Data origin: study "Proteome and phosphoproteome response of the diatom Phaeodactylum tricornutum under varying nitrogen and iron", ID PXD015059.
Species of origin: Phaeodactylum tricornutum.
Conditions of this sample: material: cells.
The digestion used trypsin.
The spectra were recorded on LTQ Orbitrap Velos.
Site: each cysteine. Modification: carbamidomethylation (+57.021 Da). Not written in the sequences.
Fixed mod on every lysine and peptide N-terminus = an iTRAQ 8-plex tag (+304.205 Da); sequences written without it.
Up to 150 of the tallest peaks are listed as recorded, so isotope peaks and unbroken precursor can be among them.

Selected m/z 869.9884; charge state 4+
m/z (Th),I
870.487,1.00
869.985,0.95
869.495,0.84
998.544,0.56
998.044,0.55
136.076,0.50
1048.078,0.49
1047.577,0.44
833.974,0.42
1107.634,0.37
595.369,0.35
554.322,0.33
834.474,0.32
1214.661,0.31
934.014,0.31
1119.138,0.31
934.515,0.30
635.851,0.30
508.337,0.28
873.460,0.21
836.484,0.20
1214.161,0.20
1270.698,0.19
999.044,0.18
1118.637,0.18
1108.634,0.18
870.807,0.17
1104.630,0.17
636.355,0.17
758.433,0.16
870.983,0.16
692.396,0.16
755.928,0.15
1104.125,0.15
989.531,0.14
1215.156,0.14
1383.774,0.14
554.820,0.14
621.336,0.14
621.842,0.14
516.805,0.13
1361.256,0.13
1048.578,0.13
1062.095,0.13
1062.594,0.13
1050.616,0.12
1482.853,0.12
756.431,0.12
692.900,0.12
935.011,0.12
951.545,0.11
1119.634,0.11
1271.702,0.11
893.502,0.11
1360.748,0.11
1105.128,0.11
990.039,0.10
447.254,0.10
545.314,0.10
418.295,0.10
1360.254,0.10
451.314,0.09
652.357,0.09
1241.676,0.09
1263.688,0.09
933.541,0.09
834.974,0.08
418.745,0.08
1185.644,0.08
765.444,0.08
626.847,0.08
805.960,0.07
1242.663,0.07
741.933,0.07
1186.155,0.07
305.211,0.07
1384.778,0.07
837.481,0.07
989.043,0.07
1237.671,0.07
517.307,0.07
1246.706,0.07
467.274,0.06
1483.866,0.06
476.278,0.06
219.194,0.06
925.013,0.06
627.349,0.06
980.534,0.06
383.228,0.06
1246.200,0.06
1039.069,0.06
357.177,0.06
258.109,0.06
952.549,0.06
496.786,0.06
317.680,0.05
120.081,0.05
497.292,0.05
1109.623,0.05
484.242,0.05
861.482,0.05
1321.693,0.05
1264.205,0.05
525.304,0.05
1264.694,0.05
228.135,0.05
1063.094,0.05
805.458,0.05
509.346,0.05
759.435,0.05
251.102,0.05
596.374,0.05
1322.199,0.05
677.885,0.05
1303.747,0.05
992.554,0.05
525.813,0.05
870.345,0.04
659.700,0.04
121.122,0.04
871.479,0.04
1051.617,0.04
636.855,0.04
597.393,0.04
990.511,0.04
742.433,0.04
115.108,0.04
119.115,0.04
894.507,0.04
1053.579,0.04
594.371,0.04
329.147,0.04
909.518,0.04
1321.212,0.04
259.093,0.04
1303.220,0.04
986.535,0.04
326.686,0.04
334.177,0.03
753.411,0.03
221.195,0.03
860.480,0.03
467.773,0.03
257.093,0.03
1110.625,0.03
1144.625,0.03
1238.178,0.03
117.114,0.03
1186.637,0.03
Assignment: ISM[+31.9898]LAVVGYLVQEAGVRLPGTIDYSGK
How sure: high, 90%
PTMs: dioxidation on M3
Elemental formula: C142[13C]14H258N38[15N]2O46S
Precursor error: +1.0 ppm
Precursor neutral mass: 3475.924 Da
Peak identities: {"451.314": "y1", "508.337": "y2", "595.369": "y3", "758.433": "y4", "873.460": "y5", "986.535": "y6", "1144.625": "y8", "1241.676": "y9", "621.336": "y9++", "677.885": "y10++", "755.928": "y11++", "805.458": "y12++", "833.974": "y13++", "934.014": "y15++", "998.044": "y16++", "1047.577": "y17++", "1104.125": "y18++", "1185.644": "y19++", "1214.161": "y20++", "1263.688": "y21++", "418.295": "b1", "951.545": "b6", "1050.616": "b7", "1107.634": "b8", "1270.698": "b9", "1383.774": "b10", "1482.853": "b11", "1062.095": "b17++", "1118.637": "b18++", "1246.200": "b21++", "1360.254": "b23++", "860.480": "y14-H2O++", "925.013": "y15-H2O++", "989.043": "y16-H2O++", "989.531": "y16-NH3++", "1039.069": "y17-NH3++", "933.541": "b6-H2O", "1053.579": "b17-NH3++", "1109.623": "b18-H2O++", "1237.671": "b21-NH3++", "869.985": "prec++++", "228.135": "internal-VQ", "251.102": "internal-YS", "258.109": "internal-QE", "329.147": "internal-QEA", "334.177": "internal-GYL", "357.177": "internal-VQE", "484.242": "internal-PGTID", "136.076": "imm(Y)", "305.211": "cleaved tag", "115.108": "reporter ion", "117.114": "reporter ion", "119.115": "reporter ion", "121.122": "reporter ion", "596.374": "y3 13C", "621.842": "y9++ 13C", "756.431": "y11++ 13C", "759.435": "y4 13C", "805.960": "y12++ 13C", "834.474": "y13++ 13C", "834.974": "y13++ 13C2", "934.515": "y15++ 13C", "935.011": "y15++ 13C2", "952.549": "b6 13C", "990.039": "y16-NH3++ 13C", "998.544": "y16++ 13C", "999.044": "y16++ 13C2", "1048.078": "y17++ 13C", "1048.578": "y17++ 13C2", "1051.617": "b7 13C", "1062.594": "b17++ 13C", "1063.094": "b17++ 13C2", "1104.630": "y18++ 13C", "1105.128": "y18++ 13C2", "1108.634": "b8 13C", "1119.138": "b18++ 13C", "1119.634": "b18++ 13C2", "1186.155": "y19++ 13C", "1214.661": "y20++ 13C", "1215.156": "y20++ 13C2", "1238.178": "b21-NH3++ 13C", "1246.706": "b21++ 13C", "1271.702": "b9 13C", "1360.748": "b23++ 13C", "1361.256": "b23++ 13C2", "1384.778": "b10 13C", "1483.866": "b11 13C"}